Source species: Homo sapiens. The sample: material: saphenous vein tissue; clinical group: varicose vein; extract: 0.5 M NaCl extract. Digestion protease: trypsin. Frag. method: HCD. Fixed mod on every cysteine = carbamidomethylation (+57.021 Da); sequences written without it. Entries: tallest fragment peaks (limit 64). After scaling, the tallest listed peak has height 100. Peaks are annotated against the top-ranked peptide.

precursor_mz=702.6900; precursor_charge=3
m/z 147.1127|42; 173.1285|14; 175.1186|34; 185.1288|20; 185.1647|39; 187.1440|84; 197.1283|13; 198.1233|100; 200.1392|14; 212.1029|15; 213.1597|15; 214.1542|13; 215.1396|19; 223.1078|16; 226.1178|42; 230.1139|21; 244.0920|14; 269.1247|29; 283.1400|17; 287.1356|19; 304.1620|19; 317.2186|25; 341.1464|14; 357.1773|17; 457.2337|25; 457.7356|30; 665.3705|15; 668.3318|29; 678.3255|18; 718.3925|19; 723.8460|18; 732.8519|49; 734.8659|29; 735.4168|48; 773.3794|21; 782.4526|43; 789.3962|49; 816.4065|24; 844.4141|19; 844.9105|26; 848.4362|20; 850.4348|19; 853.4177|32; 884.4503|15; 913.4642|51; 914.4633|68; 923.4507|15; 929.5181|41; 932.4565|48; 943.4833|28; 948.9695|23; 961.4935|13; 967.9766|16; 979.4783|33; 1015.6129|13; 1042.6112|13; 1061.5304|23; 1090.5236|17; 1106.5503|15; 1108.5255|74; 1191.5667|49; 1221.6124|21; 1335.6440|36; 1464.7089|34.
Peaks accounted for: 147.1127 = y1 | 212.1029 = internal-AGT-H2O | 226.1178 = b2-NH3 | 230.1139 = internal-AGT | 269.1247 = internal-GTQ-H2O | 283.1400 = b3-NH3 | 287.1356 = internal-GTQ | 317.2186 = y3 | 357.1773 = internal-IEN | 668.3318 = y11++ | 718.3925 = y6-NH3 | 723.8460 = y12-H2O++ | 732.8519 = y12++ | 735.4168 = y6 | 789.3962 = y13++ | 844.4141 = y14-H2O++ | 844.9105 = y14-NH3++ | 850.4348 = y7 | 853.4177 = y14++ | 923.4507 = y16-H2O++ | 932.4565 = y16++ | 967.9766 = y17++ | 979.4783 = y8 | 1090.5236 = y9-H2O | 1108.5255 = y9 | 1221.6124 = y10 | 1335.6440 = y11 | 1464.7089 = y12
Ranking: {"(+43.01)-KAGTQIENIEEDFRDGLK": "99%"}
Bonds covered: 13 of 17
From protein: Alpha-actinin-1 (ACTN1, P12814)
Taxon: Homo sapiens
Measured neutral mass: 2105.048 Da
Residues whose order the peaks leave open: G3-T4, F13-D15, G16-L17